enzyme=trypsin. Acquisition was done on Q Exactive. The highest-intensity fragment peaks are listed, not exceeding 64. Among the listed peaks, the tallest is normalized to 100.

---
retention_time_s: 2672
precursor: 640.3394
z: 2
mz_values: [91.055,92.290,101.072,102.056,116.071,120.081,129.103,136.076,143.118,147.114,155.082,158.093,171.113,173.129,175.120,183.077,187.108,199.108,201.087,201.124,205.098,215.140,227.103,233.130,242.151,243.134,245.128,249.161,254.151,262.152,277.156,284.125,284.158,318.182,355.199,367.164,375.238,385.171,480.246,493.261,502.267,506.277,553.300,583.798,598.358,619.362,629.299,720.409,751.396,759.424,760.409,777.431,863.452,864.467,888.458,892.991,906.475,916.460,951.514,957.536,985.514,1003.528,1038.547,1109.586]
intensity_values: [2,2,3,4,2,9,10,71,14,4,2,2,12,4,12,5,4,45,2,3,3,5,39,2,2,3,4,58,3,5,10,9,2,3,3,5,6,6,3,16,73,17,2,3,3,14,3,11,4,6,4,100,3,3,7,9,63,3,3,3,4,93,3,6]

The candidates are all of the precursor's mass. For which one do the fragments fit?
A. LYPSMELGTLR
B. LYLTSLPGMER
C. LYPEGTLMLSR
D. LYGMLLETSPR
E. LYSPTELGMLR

C

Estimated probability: 0.99
Explained peaks:
| m/z | ion |
|---|---|
| 102.056 | immonium E |
| 136.076 | immonium Y |
| 158.093 | y_1-NH3 |
| 173.129 | internal-LS-CO |
| 175.120 | y_1 |
| 199.108 | internal-PE-CO |
| 201.124 | internal-LS |
| 215.140 | internal-TL |
| 227.103 | internal-PE |
| 245.128 | y_2-NH3 |
| 249.161 | a_2 |
| 262.152 | y_2 |
| 277.156 | b_2 |
| 284.125 | internal-PEG |
| 375.238 | y_3 |
| 385.171 | internal-PEGT |
| 493.261 | y_9-H2O++ |
| 502.267 | y_9++ |
| 506.277 | y_4 |
| 583.798 | y_10++ |
| 619.362 | y_5 |
| 629.299 | internal-PEGTLM |
| 720.409 | y_6 |
| 759.424 | y_7-H2O |
| 760.409 | y_7-NH3 |
| 777.431 | y_7 |
| 888.458 | y_8-H2O |
| 906.475 | y_8 |
| 985.514 | y_9-H2O |
| 1003.528 | y_9 |